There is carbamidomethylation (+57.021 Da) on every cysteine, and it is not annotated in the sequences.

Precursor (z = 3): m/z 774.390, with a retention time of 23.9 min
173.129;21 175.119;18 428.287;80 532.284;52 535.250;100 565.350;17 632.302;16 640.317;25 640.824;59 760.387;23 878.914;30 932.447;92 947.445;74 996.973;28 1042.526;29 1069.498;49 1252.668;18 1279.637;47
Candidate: SLKVHGYDAAPIHGDLDQTQR (90%)
Modified residues: none | Formula: C100H157N31O33 | Calculated monoisotopic mass: 2320.1560 Da | From protein: DEAD-box ATP-dependent RNA helicase RhpA (rhlB, A0A0H3C8I9) | Residues: 265-285 | Organism: Caulobacter vibrioides | Precursor neutral mass: 2320.148 Da
Matched peaks:
- 535.250: y9 2+
- 932.447: y8
- 428.287: b4
- 947.445: y17 2+
- 532.284: y4
- 1069.498: y9
- 1279.637: y11
- 878.914: y16 2+
- 1042.526: b10
- 996.973: y18 2+
- 640.317: y11 2+
- 760.387: y6
- 173.129: a2
- 1252.668: b12
- 175.119: y1
- 565.350: b5

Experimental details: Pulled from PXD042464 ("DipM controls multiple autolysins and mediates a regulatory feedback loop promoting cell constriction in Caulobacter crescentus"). Sampled organism(s): Caulobacter vibrioides. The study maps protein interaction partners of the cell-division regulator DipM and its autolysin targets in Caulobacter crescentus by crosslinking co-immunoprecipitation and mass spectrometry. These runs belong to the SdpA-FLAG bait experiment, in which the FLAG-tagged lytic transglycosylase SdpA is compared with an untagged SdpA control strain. Sample conditions: strain: NA1000 derivative; material: cells; extract: anti-FLAG co-immunoprecipitation after formaldehyde crosslinking. Digestion enzyme: trypsin. MS2 spectra: HCD, acquired on Q Exactive Plus.